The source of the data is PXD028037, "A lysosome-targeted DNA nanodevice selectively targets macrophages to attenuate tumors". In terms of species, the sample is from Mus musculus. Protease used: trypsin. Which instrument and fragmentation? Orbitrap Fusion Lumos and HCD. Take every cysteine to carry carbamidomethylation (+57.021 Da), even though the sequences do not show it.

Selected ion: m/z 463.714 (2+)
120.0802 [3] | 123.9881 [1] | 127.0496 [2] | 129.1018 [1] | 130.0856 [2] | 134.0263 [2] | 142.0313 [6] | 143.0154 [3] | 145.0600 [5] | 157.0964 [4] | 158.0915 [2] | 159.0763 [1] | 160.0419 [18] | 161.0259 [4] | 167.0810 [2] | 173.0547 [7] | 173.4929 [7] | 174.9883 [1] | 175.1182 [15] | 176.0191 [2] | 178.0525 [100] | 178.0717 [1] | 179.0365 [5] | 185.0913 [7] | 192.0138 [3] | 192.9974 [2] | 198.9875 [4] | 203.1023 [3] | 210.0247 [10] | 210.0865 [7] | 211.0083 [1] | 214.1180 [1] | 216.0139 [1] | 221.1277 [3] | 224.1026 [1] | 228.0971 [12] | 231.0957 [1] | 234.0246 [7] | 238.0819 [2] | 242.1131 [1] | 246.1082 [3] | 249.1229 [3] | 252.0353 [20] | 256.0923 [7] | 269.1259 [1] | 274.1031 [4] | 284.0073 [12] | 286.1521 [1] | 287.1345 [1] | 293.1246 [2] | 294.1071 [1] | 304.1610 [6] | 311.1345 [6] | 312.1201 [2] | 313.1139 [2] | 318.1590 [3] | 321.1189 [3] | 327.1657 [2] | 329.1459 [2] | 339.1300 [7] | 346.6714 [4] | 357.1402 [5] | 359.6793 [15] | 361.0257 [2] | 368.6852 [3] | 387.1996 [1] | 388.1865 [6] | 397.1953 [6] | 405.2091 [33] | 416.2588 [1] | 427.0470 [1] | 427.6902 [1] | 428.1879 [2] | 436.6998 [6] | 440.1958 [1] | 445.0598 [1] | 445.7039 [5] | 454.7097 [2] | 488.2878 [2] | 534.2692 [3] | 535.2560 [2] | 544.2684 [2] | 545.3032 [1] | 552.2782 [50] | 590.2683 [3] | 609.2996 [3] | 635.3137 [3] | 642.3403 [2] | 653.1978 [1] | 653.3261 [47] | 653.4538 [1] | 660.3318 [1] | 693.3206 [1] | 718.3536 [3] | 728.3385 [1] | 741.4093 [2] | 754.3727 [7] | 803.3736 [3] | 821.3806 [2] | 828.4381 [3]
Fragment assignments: 175.12 y1, 304.16 y2, 405.21 y3, 552.28 y4, 653.33 y5, 327.17 y5++, 754.37 y6, 173.05 b2, 274.10 b3, 158.09 y1-NH3, 286.15 y2-H2O, 287.13 y2-NH3, 387.20 y3-H2O, 388.19 y3-NH3, 534.27 y4-H2O, 535.26 y4-NH3, 635.31 y5-H2O, 318.16 y5-H2O++, 368.69 y6-H2O++, 397.20 y7-H2O++, 256.09 b3-H2O, 357.14 b4-H2O, 145.06 a2, 246.11 a3, 454.71 p-H2O++, 120.08 imm. F
Putative IDs: {"DGTTFTER": 0.99}
PTMs: none; Cleavages seen: 6 of 7; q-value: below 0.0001; Precursor neutral mass: 925.413 Da